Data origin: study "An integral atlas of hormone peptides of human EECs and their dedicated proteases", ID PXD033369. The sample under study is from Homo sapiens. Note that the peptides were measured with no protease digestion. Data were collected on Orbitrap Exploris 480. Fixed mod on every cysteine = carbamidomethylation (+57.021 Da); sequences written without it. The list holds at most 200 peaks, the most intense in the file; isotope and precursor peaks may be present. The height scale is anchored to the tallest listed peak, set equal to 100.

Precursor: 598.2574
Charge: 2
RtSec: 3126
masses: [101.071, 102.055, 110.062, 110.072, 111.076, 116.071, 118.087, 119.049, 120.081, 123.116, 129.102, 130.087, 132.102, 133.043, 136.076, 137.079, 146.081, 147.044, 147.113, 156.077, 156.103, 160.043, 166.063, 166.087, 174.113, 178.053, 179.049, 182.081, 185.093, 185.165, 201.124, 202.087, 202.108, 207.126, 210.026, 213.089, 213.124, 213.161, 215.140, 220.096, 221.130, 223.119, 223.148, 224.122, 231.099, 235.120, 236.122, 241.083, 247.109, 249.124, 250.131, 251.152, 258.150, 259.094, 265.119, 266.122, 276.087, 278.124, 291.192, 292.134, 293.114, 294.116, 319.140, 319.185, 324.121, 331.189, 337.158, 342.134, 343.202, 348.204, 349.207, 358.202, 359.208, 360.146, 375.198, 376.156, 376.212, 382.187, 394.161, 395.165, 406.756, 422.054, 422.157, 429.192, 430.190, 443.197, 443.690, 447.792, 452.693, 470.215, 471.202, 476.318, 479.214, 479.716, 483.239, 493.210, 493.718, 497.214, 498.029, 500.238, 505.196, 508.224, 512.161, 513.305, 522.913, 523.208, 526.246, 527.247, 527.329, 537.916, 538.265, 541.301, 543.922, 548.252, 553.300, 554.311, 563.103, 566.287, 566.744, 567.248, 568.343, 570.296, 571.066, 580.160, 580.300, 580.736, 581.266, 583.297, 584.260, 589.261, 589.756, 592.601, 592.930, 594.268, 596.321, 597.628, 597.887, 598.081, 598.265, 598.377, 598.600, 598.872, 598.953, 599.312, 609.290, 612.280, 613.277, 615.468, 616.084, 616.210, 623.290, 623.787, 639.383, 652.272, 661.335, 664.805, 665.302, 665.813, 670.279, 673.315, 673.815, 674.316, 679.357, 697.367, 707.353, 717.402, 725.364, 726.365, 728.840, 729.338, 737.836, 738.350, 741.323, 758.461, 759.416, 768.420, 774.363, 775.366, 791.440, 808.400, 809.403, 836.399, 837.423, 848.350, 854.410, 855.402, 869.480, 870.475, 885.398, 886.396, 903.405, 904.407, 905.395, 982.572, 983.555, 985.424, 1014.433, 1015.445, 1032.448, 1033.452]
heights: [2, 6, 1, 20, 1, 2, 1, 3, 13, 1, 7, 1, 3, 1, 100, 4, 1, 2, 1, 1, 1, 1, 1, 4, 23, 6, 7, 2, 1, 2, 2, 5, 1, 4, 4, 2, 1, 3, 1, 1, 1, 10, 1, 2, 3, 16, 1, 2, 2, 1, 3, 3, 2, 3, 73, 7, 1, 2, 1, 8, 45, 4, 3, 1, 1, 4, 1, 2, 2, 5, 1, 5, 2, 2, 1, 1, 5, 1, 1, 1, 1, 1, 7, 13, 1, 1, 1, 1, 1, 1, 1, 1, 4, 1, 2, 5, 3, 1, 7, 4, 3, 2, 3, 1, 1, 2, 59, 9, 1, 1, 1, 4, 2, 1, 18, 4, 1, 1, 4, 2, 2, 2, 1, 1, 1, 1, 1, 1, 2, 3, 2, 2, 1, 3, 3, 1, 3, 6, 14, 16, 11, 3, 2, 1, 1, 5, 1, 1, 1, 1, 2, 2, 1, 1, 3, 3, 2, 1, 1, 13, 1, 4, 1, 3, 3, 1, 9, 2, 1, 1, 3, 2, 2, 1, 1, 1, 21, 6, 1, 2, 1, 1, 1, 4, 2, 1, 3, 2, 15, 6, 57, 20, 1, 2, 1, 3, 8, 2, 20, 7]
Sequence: YEETFPHIC [fairly high, 90%]
Modified residues: only the fixed ones | Chemical formula: C54H74N12O17S | Precursor mass error: -1.1 ppm | Intensity explained: 62% | Bonds covered: 8 of 8 | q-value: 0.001 | Neutral mass: 1194.500 Da | Order not shown by the fragments: none
Peak annotations: 179.049 [y1] | 292.134 [y2] | 429.192 [y3] | 526.246 [y4] | 673.315 [y5] | 337.158 [y5 2+] | 774.363 [y6] | 903.405 [y7] | 1032.448 [y8] | 293.114 [b2] | 422.157 [b3] | 523.208 [b4] | 670.279 [b5] | 452.693 [b7 2+] | 885.398 [y7-H2O] | 443.197 [y7-H2O 2+] | 1014.433 [y8-H2O] | 505.196 [b4-H2O] | 443.690 [b7-H2O 2+] | 500.238 [b8-H2O 2+] | 265.119 [a2] | 394.161 [a3] | 207.126 [PH-CO internal] | 213.089 [ET-H2O internal] | 221.130 [TF-CO internal] | 231.099 [ET internal] | 235.120 [PH internal] | 241.083 [EE-H2O internal] | 249.124 [TF internal] | 251.152 [HI internal] | 259.094 [EE internal] | 348.204 [PHI internal] | 382.187 [FPH internal] | 483.239 [TFPH internal] | 102.055 [imm E] | 110.072 [imm H] | 120.081 [imm F] | 133.043 [imm C(cam)] | 136.076 [imm Y] | 111.076 [imm H M+1] | 137.079 [imm Y M+1] | 236.122 [PH internal M+1] | 266.122 [a2 M+1] | 294.116 [b2 M+1] | 349.207 [PHI internal M+1] | 527.247 [y4 M+1] | 674.316 [y5 M+1] | 775.366 [y6 M+1] | 886.396 [y7-H2O M+1] | 904.407 [y7 M+1] | 1015.445 [y8-H2O M+1] | 1033.452 [y8 M+1]